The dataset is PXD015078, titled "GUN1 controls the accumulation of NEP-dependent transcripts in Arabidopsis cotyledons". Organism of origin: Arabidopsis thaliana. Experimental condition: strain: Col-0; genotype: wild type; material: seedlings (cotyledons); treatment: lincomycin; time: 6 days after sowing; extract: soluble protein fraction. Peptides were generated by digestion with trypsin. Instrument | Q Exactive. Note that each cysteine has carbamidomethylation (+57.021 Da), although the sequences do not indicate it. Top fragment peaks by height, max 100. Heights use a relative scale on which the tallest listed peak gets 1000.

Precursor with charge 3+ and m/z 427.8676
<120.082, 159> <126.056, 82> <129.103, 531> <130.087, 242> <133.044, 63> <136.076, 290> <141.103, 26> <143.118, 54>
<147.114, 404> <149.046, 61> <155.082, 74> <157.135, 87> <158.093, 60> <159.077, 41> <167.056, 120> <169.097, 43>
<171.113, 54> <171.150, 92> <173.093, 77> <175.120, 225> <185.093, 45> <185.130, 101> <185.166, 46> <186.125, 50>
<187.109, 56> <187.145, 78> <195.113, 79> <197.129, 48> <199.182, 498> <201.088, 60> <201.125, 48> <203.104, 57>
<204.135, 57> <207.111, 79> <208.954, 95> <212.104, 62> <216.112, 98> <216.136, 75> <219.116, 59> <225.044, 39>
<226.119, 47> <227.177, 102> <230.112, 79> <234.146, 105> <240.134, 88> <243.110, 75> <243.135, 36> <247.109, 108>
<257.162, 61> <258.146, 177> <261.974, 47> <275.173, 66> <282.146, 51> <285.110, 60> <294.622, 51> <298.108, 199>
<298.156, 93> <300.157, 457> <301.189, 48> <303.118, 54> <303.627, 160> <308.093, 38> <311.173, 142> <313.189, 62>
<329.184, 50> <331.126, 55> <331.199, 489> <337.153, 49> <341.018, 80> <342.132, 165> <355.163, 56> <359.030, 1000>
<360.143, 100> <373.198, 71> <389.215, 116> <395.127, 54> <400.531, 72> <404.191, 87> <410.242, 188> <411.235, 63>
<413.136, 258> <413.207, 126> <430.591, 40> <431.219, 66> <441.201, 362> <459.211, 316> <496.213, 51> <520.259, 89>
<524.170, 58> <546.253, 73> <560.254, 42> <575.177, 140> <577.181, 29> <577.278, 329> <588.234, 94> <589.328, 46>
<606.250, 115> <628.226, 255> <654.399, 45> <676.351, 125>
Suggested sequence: [Formyl]-HHGVM[Oxidation]VGMNQK
Probability correct: 0.85
Close rivals: -
Formula: C52H84N18O16S2; Intensity explained: 32%; Backbone bonds with an ion: 9 of 10; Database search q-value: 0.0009; Precursor neutral mass: 1280.581 Da
What each peak is: y_1-H2O 129.10, y_1-NH3 130.09, y_1 147.11, y_3 2+ 195.11, b_4 2+ 230.11, y_2-H2O 257.16, y_2-NH3 258.15, y_2 275.17, b_2-H2O 285.11, b_5-H2O 2+ 294.62, b_2 303.12, b_5 2+ 303.63, b_3-H2O 342.13, b_3 360.14, y_3 389.22, a_4 431.22, b_4-H2O 441.20, b_4 459.21, y_4 520.26, y_5-NH3 560.25, y_5 577.28, b_5-H2O 588.23, b_5 606.25, y_6 676.35